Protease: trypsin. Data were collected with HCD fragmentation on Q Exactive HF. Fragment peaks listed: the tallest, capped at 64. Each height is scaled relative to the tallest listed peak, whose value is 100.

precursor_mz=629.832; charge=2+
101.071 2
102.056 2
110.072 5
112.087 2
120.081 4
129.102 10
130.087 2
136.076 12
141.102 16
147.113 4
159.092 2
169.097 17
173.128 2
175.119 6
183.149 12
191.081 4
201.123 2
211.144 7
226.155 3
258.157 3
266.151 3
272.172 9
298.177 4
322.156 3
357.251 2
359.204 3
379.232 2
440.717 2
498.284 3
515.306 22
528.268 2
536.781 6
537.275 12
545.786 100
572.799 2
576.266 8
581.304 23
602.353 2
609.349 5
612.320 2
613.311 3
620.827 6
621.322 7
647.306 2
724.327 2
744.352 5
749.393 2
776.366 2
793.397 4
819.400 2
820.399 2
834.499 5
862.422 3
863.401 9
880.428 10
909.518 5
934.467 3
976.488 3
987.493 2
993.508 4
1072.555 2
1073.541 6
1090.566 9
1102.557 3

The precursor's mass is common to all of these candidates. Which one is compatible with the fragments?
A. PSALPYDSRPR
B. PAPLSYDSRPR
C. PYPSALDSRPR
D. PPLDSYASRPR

Answer B: PAPLSYDSRPR. Per candidate, the matched b and y ions number 7 for A, 15 for B, 6 for C and 7 for D.

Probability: 99%
Ion assignments: y9^2+ 545.786, y10^2+ 581.304, y4 515.306, b2 169.097, a2 141.102, imm. Y 136.076, y9-17^2+ 537.275, internal-PL-28 183.149, y7 880.428, y9 1090.566, y7-17 863.401, y2 272.172, internal-PLSYD 576.266, parent-17^2+ 621.322, internal-PL 211.144, y1 175.119, y9-17 1073.541, y9-18^2+ 536.781, parent-18^2+ 620.827, b7 744.352, y6 793.397, y8 993.508, internal-PLS 298.177, b3 266.151, y4-17 498.284, y7-18 862.422, y5-17 613.311, y8-17 976.488, y6-17 776.366, b9 987.493, y7^2+ 440.717, b4 379.232, internal-LS 201.123, y9-18 1072.555, y5-18 612.320, internal-LS-28 173.128, imm. R-17 112.087